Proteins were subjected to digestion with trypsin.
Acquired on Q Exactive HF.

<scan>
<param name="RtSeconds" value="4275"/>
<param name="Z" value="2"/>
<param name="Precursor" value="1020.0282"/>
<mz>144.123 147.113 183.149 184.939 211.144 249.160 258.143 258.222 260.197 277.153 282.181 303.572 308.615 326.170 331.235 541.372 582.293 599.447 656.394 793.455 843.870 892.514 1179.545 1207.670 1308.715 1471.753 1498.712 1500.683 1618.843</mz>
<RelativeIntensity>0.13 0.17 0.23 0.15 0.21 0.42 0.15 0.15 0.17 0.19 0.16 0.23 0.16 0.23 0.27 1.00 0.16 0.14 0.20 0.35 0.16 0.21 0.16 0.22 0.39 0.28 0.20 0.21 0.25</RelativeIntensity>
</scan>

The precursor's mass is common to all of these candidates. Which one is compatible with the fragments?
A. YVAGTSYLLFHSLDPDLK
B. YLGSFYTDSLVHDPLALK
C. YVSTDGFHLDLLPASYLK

B
In terms of matched b and y ions, the counts are 2 for A, 11 for B and 2 for C.

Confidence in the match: 0.99
Matched peaks: 147.113 -> y1, 183.149 -> internal-PL-CO, 211.144 -> internal-PL, 249.160 -> a2, 258.143 -> internal-LGS, 260.197 -> y2, 277.153 -> b2, 282.181 -> internal-PLA, 326.170 -> internal-DPL, 331.235 -> y3, 541.372 -> y5, 656.394 -> y6, 793.455 -> y7, 892.514 -> y8, 1207.670 -> y11, 1308.715 -> y12, 1618.843 -> y14